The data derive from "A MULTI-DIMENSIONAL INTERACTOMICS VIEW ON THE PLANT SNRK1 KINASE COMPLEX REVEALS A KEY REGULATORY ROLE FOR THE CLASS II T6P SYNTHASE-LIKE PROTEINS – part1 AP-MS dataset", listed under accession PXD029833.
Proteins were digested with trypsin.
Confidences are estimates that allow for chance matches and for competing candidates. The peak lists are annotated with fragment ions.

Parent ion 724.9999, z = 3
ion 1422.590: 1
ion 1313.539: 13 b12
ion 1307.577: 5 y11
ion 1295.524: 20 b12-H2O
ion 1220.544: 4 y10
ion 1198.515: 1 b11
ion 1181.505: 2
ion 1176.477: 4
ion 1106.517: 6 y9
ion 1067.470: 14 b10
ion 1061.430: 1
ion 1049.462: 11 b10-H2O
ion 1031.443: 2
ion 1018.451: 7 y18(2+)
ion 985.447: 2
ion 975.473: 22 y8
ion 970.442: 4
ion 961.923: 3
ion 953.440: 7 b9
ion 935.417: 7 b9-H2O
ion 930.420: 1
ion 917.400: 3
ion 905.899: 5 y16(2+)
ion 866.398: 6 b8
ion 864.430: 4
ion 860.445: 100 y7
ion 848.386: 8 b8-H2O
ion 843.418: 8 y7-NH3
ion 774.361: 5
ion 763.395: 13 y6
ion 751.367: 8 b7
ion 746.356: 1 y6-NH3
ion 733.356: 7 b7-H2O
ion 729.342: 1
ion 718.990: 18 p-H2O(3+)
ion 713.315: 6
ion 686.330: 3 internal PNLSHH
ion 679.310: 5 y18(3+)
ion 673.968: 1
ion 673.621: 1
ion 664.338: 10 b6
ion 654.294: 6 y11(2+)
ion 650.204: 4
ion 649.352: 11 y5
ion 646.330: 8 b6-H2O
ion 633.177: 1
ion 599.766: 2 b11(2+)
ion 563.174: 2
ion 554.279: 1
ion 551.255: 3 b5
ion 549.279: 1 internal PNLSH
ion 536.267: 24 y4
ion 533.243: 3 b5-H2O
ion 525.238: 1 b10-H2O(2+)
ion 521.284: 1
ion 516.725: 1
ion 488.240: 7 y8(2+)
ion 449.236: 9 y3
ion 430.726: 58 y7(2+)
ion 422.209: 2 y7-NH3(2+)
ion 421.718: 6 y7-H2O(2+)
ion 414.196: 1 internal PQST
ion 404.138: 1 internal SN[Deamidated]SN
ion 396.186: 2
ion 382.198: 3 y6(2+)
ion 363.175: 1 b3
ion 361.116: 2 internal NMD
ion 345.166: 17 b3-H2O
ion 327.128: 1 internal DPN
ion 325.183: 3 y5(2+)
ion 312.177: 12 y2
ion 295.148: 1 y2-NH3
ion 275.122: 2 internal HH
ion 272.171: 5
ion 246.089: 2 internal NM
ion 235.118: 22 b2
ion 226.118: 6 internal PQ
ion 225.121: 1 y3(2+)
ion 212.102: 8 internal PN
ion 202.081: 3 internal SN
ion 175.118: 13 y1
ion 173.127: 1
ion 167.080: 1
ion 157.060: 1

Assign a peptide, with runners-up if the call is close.
HPQSTLSN[Deamidated]SNMDPNLSHHR (confidence 0.99)